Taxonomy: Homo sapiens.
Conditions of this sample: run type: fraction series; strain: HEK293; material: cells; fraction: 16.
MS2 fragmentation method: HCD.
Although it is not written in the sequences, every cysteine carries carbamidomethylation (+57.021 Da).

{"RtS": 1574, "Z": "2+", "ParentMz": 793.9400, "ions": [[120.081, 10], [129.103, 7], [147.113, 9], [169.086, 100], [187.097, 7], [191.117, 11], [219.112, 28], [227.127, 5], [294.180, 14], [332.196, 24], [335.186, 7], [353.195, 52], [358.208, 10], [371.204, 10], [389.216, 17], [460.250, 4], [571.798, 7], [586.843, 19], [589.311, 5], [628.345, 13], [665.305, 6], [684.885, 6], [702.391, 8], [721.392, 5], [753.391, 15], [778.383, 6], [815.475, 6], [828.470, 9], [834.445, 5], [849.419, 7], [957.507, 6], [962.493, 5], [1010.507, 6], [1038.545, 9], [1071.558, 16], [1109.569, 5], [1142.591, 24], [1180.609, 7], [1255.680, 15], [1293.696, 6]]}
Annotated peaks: 120.08 is imm(F), 129.10 is y1-H2O, 147.11 is y1, 191.12 is a2, 219.11 is b2, 294.18 is y2, 332.20 is b3, 571.80 is y10²⁺, 628.35 is y11²⁺, 684.89 is y12²⁺, 828.47 is y7, 957.51 is y8, 1010.51 is b9, 1071.56 is y9, 1109.57 is b10, 1142.59 is y10, 1180.61 is b11, 1255.68 is y11, 1293.70 is b12
Proposed sequence: AFILANEHNVALFK
Match probability: 99%
Not ruled out: none in contention
PTMs: none
Molecular formula: C75H115N19O19
Theoretical neutral mass: 1585.8617 Da
Precursor mass error: +2.4 ppm
Backbone bonds with an ion: 11 of 13
Organism: Homo sapiens
Residues the ladder does not order: A1-F2, H8-N9